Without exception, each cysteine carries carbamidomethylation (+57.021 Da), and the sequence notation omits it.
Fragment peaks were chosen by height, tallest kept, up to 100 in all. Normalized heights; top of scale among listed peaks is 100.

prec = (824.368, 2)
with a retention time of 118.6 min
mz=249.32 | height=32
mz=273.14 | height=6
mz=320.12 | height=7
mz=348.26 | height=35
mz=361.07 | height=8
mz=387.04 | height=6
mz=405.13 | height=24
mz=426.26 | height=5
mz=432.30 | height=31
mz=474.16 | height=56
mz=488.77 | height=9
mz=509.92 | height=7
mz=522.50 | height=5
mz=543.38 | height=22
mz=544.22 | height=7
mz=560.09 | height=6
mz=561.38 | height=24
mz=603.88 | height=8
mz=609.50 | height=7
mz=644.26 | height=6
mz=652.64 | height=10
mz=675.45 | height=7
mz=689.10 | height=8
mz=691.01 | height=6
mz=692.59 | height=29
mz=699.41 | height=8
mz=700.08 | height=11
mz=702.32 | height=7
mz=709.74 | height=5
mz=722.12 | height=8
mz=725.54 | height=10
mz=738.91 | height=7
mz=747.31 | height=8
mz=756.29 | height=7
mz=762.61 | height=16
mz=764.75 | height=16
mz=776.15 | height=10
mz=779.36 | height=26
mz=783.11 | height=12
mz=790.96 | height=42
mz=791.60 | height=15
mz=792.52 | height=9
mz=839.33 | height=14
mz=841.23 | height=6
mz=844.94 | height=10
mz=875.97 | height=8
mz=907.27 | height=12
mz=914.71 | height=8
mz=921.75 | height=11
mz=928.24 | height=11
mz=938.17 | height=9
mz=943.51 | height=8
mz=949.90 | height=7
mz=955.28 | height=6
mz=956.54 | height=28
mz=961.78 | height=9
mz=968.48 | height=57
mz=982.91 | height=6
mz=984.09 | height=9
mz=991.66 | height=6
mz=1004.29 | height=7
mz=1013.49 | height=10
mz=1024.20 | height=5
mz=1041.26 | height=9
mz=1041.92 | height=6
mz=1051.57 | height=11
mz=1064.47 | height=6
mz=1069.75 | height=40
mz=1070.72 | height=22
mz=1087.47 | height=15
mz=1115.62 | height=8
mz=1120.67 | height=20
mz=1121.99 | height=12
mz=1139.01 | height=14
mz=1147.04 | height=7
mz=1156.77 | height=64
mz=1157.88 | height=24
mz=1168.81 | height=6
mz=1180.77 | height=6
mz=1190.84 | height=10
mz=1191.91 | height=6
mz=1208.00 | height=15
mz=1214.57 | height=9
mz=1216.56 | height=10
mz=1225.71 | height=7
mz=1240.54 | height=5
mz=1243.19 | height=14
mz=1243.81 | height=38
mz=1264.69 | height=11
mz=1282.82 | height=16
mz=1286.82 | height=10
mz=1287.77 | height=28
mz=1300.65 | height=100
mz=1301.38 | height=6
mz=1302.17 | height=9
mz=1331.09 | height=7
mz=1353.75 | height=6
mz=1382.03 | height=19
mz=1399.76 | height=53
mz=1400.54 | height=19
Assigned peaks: 249.32 b2, 348.26 b3, 405.13 b4, 432.30 y3, 474.16 b5-H2O, 543.38 y4-H2O, 544.22 y4-H2O isotope, 561.38 y4 or b6-H2O, 675.45 y5-NH3, 692.59 y5, 791.60 b8-H2O, 792.52 b8-H2O isotope, 839.33 y6, 956.54 b9, 968.48 y7, 1051.57 y8-H2O, 1069.75 y8, 1070.72 y8 isotope, 1087.47 b10, 1156.77 y9, 1157.88 y9 isotope, 1216.56 b11, 1225.71 y10-H2O, 1243.81 y10, 1287.77 b12, 1300.65 y11, 1399.76 y12
Best hit: [Gln->pyro-Glu]-QHVGSSTEFMEAWR - confident, 99%
Formula: C72H102N20O23S
Matched intensity: 53%
Taxon: Bos taurus

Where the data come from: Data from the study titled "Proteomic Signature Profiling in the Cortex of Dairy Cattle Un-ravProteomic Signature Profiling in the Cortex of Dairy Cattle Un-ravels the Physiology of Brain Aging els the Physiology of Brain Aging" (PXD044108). The sample was obtained from Bos taurus. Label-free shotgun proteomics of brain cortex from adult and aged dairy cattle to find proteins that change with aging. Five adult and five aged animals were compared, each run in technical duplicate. Sample conditions: material: brain cortex; health: healthy; treatment: aged (16-24 years). Protease used: trypsin. Mass spectrometer LTQ Orbitrap, fragmentation CID. The fragment scans are low resolution (about ±0.5 m/z).